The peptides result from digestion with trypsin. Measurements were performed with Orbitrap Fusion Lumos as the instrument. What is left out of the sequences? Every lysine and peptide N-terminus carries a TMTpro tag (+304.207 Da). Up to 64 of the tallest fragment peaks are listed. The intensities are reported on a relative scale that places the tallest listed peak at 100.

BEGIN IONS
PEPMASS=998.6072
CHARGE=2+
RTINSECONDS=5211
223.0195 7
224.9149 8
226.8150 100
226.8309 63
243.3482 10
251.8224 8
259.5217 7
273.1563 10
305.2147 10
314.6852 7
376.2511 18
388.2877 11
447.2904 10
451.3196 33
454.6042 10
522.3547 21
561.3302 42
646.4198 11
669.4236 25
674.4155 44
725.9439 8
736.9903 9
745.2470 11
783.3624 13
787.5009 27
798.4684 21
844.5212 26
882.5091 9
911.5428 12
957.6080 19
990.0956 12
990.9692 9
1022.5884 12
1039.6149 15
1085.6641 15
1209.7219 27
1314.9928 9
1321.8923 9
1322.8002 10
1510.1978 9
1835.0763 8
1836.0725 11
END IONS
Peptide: AANIIGIQIEFAK (firm)
Modifications: only the fixed ones | Elemental formula: C80[13C]14H156N18[15N]4O24 | Monoisotopic mass: 1995.2014 Da | Precursor mass error: -0.8 ppm | Share of listed intensity explained: 54% | Bond coverage: 12 of 12 | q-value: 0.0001 | Order taken from the database: none
Interpreted peaks:
* 305.21 = intact tag
* 376.25 = b1
* 447.29 = b2
* 451.32 = y1
* 522.35 = y2
* 561.33 = b3
* 646.42 = a4
* 669.42 = y3
* 674.42 = b4
* 787.50 = b5
* 798.47 = y4
* 844.52 = b6
* 911.54 = y5
* 957.61 = b7
* 990.10 = parent-NH3++
* 1022.59 = y6-NH3
* 1039.61 = y6
* 1085.66 = b8
* 1209.72 = y8
* 1322.80 = y9